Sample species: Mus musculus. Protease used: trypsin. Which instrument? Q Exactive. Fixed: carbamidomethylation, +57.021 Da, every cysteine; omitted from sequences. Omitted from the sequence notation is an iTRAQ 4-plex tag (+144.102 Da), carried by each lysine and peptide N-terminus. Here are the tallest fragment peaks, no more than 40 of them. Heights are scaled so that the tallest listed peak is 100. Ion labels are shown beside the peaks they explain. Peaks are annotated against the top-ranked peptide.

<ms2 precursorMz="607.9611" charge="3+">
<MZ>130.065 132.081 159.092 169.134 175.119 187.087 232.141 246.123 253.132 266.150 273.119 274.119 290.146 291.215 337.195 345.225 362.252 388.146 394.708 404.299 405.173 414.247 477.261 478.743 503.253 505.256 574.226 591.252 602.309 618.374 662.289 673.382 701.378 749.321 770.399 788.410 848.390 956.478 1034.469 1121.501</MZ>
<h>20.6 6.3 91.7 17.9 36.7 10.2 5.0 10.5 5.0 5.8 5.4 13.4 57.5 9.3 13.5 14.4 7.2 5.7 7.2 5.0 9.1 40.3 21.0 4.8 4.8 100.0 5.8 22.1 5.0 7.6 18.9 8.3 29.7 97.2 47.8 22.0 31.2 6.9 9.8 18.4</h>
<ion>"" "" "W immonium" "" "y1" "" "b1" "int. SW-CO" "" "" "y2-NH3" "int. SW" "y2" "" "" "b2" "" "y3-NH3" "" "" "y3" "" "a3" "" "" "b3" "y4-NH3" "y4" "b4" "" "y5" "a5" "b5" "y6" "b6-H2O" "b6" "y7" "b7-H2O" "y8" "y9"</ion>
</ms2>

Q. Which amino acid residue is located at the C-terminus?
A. R (arginine).

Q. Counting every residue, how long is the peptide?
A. 14 residues long.

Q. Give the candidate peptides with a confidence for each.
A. SLCPVSWVSAWDDR
Confidence: 0.99

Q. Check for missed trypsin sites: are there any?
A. Zero.